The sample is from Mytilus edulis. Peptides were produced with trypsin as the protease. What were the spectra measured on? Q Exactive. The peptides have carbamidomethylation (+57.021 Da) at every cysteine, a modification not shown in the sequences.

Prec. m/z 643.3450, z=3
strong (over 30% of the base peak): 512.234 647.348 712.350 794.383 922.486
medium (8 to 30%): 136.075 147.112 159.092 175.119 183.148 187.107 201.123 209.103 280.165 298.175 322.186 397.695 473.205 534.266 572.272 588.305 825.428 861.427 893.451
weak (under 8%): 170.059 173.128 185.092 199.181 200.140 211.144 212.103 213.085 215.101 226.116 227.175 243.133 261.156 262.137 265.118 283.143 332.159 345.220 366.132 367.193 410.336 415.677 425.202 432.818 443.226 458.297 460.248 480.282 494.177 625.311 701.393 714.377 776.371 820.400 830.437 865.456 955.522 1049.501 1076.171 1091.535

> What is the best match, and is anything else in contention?
AHIPDIM[Oxidation]VIPISISYDK [99%]

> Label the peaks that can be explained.
imm Y at 136.075 | y(1) at 147.112 | IS-CO internal at 173.128 | IP-CO internal at 183.148 | PD-CO internal at 185.092 | IS internal at 201.123 | b(2) at 209.103 | IP internal at 211.144 | PD internal at 213.085 | y(2) at 262.137 | PIS-H2O internal at 280.165 | PIS internal at 298.175 | b(3) at 322.186 | b(7)^2 at 397.695 | y(3) at 425.202 | PDIM[Oxidation] internal at 473.205 | y(4) at 512.234 | b(5) at 534.266 | PDIM[Oxidation]V internal at 572.272 | y(5) at 625.311 | b(6) at 647.348 | y(6) at 712.350 | b(7)-H2O at 776.371 | b(7) at 794.383 | y(7) at 825.428 | a(8) at 865.456 | b(8) at 893.451 | y(8) at 922.486

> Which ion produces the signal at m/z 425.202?
m/z 425.202 is due to y(3), that is, the last 3 residues (YDK), charge 1+.